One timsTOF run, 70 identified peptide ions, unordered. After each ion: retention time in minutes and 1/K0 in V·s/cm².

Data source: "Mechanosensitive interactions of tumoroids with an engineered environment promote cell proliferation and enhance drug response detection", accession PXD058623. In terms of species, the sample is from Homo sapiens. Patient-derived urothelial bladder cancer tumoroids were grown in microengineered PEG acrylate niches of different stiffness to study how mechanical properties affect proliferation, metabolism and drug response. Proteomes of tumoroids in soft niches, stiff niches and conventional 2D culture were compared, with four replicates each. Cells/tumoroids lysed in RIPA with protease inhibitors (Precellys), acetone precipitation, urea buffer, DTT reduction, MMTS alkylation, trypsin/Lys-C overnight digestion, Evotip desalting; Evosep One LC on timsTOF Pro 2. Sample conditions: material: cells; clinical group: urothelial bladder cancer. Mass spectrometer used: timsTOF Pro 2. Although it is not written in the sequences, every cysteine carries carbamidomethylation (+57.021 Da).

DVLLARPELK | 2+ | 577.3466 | 22.4 min | 0.892
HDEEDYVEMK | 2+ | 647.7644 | 13.3 min | 0.891
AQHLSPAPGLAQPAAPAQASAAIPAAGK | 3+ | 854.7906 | 23.5 min | 0.973
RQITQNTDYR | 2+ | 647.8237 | 7.4 min | 0.903
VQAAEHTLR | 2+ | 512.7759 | 6.9 min | 0.831
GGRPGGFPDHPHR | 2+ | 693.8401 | 7.1 min | 0.893
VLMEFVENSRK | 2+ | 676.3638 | 22.7 min | 0.966
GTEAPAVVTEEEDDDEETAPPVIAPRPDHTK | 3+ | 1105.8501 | 23.0 min | 1.129
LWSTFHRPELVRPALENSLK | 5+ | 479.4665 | 28.2 min | 0.820
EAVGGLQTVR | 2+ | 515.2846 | 14.9 min | 0.831
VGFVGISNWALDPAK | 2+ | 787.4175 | 38.1 min | 1.028
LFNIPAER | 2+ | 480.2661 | 26.4 min | 0.798
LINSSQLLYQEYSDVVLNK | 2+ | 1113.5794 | 38.6 min | 1.210
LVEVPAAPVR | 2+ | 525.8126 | 21.7 min | 0.803
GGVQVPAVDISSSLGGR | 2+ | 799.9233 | 31.0 min | 1.038
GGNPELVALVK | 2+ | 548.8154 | 28.0 min | 0.822
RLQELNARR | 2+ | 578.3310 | 11.4 min | 0.878
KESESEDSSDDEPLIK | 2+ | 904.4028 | 12.8 min | 1.042
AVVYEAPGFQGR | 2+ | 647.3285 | 21.9 min | 0.906
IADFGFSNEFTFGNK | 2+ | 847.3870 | 37.0 min | 1.052
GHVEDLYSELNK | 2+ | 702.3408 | 21.8 min | 0.951
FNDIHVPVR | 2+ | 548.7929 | 18.2 min | 0.850
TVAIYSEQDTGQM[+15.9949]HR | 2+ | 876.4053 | 12.4 min | 1.067
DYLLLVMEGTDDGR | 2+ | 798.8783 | 39.3 min | 1.014
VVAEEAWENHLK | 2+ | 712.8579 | 19.9 min | 0.990
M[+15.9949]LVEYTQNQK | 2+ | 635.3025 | 12.4 min | 0.889
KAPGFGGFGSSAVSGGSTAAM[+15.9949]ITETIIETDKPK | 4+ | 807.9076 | 35.6 min | 1.033
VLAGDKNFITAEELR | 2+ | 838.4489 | 26.3 min | 1.071
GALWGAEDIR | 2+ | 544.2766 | 26.0 min | 0.845
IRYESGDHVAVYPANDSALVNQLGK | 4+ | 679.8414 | 26.6 min | 0.962
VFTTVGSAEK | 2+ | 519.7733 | 13.4 min | 0.803
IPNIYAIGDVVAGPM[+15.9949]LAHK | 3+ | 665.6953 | 35.4 min | 0.909
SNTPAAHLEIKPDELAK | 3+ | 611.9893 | 19.8 min | 0.836
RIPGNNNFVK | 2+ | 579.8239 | 11.9 min | 0.869
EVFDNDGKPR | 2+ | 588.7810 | 8.9 min | 0.854
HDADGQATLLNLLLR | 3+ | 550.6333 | 40.9 min | 0.857
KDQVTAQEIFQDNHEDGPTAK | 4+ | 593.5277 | 18.2 min | 0.805
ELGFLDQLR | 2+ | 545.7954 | 35.1 min | 0.849
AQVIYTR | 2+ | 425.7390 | 11.4 min | 0.758
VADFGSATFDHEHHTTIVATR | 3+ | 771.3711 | 18.1 min | 0.948
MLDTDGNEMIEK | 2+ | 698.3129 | 19.2 min | 0.938
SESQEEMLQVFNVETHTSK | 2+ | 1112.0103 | 31.5 min | 1.239
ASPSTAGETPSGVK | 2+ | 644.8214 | 8.6 min | 0.887
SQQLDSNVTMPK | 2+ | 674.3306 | 16.8 min | 0.905
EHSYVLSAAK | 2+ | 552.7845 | 11.5 min | 0.852
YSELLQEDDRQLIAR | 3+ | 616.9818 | 25.1 min | 0.811
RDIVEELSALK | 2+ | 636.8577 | 31.3 min | 0.890
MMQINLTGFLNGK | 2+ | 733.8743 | 39.3 min | 0.982
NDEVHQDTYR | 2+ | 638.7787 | 6.9 min | 0.871
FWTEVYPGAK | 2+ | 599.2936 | 28.6 min | 0.855
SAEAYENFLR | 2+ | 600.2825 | 27.7 min | 0.861
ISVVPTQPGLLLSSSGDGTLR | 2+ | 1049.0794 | 35.9 min | 1.179
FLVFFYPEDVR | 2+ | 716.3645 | 41.6 min | 0.959
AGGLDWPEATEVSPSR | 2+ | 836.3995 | 29.2 min | 1.005
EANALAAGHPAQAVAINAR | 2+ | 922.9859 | 17.6 min | 1.121
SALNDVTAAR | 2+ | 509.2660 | 14.3 min | 0.788
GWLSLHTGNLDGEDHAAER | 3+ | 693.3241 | 24.7 min | 0.927
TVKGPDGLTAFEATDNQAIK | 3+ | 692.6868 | 26.0 min | 0.950
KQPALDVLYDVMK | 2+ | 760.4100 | 34.9 min | 1.020
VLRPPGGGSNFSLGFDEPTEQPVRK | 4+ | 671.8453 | 27.4 min | 0.962
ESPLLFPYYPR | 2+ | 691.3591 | 36.4 min | 0.943
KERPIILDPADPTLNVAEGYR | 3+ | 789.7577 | 29.5 min | 0.922
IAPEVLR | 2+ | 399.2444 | 16.8 min | 0.766
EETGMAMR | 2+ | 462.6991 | 10.0 min | 0.763
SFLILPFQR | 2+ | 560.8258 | 39.6 min | 0.839
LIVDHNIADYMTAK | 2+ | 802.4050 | 29.6 min | 1.025
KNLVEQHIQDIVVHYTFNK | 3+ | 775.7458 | 33.6 min | 0.947
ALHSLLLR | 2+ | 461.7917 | 20.6 min | 0.821
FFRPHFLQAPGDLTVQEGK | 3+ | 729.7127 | 29.4 min | 0.880
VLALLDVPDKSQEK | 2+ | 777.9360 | 27.2 min | 1.041